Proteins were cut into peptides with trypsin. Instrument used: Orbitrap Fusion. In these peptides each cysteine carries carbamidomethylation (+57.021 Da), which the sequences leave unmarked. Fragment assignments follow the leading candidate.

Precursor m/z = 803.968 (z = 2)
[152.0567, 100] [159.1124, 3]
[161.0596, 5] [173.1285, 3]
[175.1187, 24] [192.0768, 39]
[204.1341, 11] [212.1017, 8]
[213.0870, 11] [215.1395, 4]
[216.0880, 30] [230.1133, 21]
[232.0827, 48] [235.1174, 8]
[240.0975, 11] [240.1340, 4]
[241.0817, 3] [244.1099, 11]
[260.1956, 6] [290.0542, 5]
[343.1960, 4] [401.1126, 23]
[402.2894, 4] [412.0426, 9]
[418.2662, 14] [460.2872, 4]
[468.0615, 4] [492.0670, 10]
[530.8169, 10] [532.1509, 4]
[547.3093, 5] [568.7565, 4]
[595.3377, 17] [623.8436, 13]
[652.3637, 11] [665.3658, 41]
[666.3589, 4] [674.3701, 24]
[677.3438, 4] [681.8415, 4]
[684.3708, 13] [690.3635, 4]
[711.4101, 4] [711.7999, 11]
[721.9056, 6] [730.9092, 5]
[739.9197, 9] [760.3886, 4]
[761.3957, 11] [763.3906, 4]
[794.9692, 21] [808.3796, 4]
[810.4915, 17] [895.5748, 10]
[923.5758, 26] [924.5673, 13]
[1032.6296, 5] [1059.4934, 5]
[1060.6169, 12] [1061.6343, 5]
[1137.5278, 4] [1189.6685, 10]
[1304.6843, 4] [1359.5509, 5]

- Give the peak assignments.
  {"b12-H2O(2+)": 665.3658, "b8": 923.5758, "b12(2+)": 674.3701, "prec-H2O(2+)": 794.9692, "b7": 810.4915, "b10(2+)": 595.3377, "y4": 418.2662, "y6": 684.3708, "b11(2+)": 623.8436, "b9": 1060.6169, "b9(2+)": 530.8169, "b10": 1189.6685, "a8": 895.5748, "b13-H2O(2+)": 721.9056, "y2": 260.1956, "y5": 547.3093, "b13(2+)": 730.9092, "a9": 1032.6296, "b6": 711.4101, "y6-H2O": 666.3589}

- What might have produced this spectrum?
  LLRDNVVIHEGTLK
Match probability: 99%
Other possibilities: n/a

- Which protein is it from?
  Translation initiation factor IF-2 (infB, Q5LWL4, Ruegeria pomeroyi), residues 775 to 788.

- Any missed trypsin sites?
  The peptide has 1, after R3.